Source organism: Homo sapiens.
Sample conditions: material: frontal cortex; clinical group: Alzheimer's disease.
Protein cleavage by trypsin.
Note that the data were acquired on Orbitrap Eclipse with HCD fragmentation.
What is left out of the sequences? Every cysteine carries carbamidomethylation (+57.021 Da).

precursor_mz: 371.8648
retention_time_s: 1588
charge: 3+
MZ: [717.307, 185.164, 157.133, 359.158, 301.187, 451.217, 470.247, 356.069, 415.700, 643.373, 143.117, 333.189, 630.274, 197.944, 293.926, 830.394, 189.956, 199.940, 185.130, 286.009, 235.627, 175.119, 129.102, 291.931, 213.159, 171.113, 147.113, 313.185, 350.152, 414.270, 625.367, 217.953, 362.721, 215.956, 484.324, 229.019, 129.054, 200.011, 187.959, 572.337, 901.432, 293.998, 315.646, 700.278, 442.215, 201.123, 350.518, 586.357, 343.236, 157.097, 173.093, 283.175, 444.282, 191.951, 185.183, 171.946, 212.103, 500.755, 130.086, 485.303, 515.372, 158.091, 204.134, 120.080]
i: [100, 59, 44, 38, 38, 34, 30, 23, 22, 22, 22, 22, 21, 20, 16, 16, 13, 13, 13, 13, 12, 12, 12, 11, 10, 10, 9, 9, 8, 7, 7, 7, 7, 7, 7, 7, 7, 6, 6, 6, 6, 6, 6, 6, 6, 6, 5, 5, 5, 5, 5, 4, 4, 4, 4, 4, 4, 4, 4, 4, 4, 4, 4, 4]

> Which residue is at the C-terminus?
R = arginine.

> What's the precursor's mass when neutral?
1112.573 Da, from (m/z − 1.00728) × 3.

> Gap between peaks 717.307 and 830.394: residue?
The interval measures 113.087 and matches leucine or isoleucine (L/I), residue mass 113.084.

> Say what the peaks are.
y1+ +R = 175.119, y3+ +GT = 333.189, y4+ +H = 470.247, y4++ = 235.627, y5+ +C = 630.274, y5++ = 315.646, y6+ +S = 717.307, y6++ = 359.158, y7+ +L = 830.394, y7++ = 415.700, y8+ +A = 901.432, y8++ = 451.217, y9++ +V = 500.755, b2+ +LV = 213.159, y1-NH3+ = 158.091, y6-NH3+ = 700.278, y6-H2O++ = 350.152, y8-H2O++ = 442.215, a2+ = 185.164, internal VA-CO = 143.117, internal AL-CO = 157.133, internal VA = 171.113, internal AL = 185.130, internal LS = 201.123

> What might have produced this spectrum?
LVALSCHGTR
Confidence: 0.99